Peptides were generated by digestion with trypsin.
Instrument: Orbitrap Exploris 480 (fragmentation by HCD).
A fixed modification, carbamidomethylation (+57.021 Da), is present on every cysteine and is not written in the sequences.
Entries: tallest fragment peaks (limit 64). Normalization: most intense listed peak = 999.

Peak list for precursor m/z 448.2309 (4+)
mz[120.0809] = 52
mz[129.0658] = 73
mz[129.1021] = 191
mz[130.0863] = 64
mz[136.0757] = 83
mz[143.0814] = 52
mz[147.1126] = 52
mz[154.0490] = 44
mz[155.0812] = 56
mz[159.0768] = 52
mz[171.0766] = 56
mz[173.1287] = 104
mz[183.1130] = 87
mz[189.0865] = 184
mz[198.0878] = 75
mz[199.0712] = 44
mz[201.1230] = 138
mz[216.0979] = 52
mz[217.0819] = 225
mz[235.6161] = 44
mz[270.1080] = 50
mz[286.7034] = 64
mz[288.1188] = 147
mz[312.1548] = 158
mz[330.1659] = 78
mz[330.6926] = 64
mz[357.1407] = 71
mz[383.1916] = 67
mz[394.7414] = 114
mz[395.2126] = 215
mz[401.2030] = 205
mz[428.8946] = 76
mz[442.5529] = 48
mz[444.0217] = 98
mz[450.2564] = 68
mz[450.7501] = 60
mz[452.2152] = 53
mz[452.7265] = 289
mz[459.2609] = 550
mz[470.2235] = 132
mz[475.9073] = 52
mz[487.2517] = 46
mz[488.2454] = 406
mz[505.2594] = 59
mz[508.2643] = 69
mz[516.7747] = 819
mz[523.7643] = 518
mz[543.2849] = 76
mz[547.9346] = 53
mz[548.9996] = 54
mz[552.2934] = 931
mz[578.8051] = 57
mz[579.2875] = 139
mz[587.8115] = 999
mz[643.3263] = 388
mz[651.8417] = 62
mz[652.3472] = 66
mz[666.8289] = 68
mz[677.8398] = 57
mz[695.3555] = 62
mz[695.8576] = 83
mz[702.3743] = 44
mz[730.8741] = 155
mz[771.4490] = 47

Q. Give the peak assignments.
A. y1 +K = 147.1126; y4++ +RIR = 286.7034; y6++ +SE = 394.7414; y7++ +E = 459.2609; y8++ +D = 516.7747; y9++ +A = 552.2934; y10++ +A = 587.8115; y11++ +Q = 651.8417; y12++ +S = 695.3555; y13++ +A = 730.8741; b2 +LS = 201.1230; b3 +E = 330.1659; b4 +A = 401.2030; y1-H2O = 129.1021; y1-NH3 = 130.0863; y6-NH3 = 771.4490; y7-H2O++ = 450.2564; y7-NH3++ = 450.7501; y8-NH3++ = 508.2643; y9-H2O++ = 543.2849; y10-H2O++ = 578.8051; y11-NH3++ = 643.3263; b2-H2O = 183.1130; b3-H2O = 312.1548; b4-H2O = 383.1916; b5-H2O = 470.2235; a2 = 173.1287; internal AA = 143.0814; internal AS = 159.0768; internal SE-CO = 189.0865; internal SQ-H2O = 198.0878; internal SE-H2O = 199.0712; internal SQ = 216.0979; internal SE = 217.0819; internal SEA-H2O = 270.1080; internal SEA = 288.1188; y11++ isotope = 652.3472; y12++ isotope = 695.8576

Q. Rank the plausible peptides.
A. LSEASQAADESERIRK 99%

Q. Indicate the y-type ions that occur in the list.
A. y1, y4, y6, y7, y8, y9, y10, y11, y12 and y13.